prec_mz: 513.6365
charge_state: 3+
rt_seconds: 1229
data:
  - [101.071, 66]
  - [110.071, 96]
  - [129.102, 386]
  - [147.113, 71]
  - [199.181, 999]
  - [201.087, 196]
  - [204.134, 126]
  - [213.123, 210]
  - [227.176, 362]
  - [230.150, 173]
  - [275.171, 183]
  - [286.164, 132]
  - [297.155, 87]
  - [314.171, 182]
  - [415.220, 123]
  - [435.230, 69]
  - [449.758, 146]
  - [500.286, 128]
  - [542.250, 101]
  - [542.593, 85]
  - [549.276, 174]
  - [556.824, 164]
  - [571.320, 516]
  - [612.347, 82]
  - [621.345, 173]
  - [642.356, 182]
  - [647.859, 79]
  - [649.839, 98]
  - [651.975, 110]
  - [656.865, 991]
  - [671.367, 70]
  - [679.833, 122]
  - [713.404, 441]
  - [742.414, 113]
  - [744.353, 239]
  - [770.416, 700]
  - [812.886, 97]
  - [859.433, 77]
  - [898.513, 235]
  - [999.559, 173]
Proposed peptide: LLAELTKGAAPAQAGK
Conf.: 99%
Also possible: n/a
Modified residues: none | Molecular formula: C68H119N19O21 | Mass error: +3.2 ppm | Matched intensity: 76% | Backbone bonds with an ion: 11 of 15 | Protein's organism: Akkermansia muciniphila | Order not shown by the fragments: G8-A9, P11-Q13
Fragment ions: y1 (147.113), y2 (204.134), y3 (275.171), y6 (571.320), y6++ (286.164), y7 (642.356), y9 (770.416), y10 (898.513), y10++ (449.758), y11 (999.559), y11++ (500.286), y12++ (556.824), y13++ (621.345), y14++ (656.865), b2 (227.176), y1-H2O (129.102), y13-H2O++ (612.347), y14-H2O++ (647.859), a2 (199.181), internal-AE (201.087), internal-TK (230.150), internal-PAQ (297.155), internal-LAE (314.171), internal-AELT (415.220), immonium Q (101.071)

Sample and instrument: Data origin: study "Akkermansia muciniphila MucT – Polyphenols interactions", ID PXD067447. Species: Akkermansia muciniphila ATCC BAA-835. Sample conditions: strain: MucT (ATCC BAA-835); material: cells; medium: basal medium; treatment: vehicle control; time: 21 h. The sample was digested using trypsin. The fragmentation method was HCD, and the measurements were made on Orbitrap Exploris 480.